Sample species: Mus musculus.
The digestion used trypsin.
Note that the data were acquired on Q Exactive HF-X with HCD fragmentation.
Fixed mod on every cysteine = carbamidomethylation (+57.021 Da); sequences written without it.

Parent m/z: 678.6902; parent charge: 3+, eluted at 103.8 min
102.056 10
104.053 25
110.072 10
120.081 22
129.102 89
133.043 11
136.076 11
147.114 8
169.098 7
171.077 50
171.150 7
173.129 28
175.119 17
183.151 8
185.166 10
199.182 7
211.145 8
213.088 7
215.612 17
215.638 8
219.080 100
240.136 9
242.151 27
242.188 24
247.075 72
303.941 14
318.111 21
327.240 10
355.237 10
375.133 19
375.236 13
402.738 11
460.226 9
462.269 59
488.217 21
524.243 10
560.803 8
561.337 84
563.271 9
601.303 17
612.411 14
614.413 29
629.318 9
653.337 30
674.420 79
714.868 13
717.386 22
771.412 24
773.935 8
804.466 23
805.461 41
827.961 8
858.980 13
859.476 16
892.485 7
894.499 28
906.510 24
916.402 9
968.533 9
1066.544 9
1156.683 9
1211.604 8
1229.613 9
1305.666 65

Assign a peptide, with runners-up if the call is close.
DMAGLLKPAACTMLVSSLR (99%)

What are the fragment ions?
104.05 [M immonium], 133.04 [C(cam) immonium], 169.10 [internal PA], 175.12 [y1+], 219.08 [a2+], 240.14 [internal PAA], 242.15 [internal AGL], 242.19 [internal LK], 247.08 [b2+], 318.11 [b3+], 355.24 [internal AGLL], 375.13 [b4+], 375.24 [y3+], 460.23 [a5+], 462.27 [y4+], 488.22 [b5+], 561.34 [y5+], 601.30 [b6+], 653.34 [y12++], 674.42 [y6+], 717.39 [y13++], 805.46 [y7+], 858.98 [y16++], 859.48 [y16++ isotope], 894.50 [y17++], 906.51 [y8+], 968.53 [b10+], 1066.54 [y9+], 1211.60 [b12-H2O+], 1229.61 [b12+], 1305.67 [y12+]

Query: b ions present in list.
b2, b3, b4, b5, b6, b10 and b12.